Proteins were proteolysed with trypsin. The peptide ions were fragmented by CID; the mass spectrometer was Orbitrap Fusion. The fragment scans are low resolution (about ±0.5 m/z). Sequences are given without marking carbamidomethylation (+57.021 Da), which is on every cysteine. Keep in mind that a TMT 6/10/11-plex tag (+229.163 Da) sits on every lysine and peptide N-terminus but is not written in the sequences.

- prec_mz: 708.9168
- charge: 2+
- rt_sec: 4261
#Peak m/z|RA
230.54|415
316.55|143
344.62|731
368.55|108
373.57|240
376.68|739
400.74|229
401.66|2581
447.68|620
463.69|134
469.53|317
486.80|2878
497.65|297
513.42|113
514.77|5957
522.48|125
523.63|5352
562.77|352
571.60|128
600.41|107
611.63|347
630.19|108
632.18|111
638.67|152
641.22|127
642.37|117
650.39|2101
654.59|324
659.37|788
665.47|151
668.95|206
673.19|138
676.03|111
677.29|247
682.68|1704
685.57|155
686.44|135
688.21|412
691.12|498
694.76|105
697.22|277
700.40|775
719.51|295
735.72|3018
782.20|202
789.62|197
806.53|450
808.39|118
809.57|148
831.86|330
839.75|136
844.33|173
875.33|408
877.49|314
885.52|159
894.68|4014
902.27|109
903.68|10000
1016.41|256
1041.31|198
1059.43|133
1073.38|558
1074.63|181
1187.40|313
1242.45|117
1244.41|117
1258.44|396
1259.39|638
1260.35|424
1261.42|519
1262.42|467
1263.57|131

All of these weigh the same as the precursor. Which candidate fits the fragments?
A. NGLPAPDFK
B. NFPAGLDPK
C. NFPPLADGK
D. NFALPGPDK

A, NGLPAPDFK. Number of matched b and y ions: 16 for A, 6 for B, 6 for C and 6 for D.

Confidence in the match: 99%
Fragment annotation:
mz,ion
344.62,b1+
373.57,a2+
376.68,y1+
401.66,b2+
486.80,a3+
497.65,b3-NH3+
514.77,b3+
523.63,y2+
611.63,b4+
654.59,a5+
682.68,b5+
700.40,precursor-H2O++
735.72,y4+
894.68,b7+
903.68,y6+